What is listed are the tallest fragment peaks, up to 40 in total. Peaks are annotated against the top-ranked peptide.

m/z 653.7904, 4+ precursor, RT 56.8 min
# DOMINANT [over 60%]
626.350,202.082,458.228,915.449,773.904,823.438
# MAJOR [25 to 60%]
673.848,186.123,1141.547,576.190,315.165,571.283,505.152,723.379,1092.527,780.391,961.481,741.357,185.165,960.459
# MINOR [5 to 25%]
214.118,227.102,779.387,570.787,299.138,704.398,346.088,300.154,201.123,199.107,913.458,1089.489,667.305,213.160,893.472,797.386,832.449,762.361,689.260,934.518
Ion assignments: 960.459: y7, 779.387: y6-H2O, 1089.489: y8, 797.386: y6
Possible sequences:
1. APKEEADYEDDFLEYDQEHIR (0.60)

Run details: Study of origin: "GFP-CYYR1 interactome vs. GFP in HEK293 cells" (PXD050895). The biological material was derived from Homo sapiens. Sample conditions: strain: HEK293; material: cell lysate; extract: GFP-Trap affinity pull-down. Protease: trypsin. Instrument: Q Exactive HF-X; fragmentation: HCD.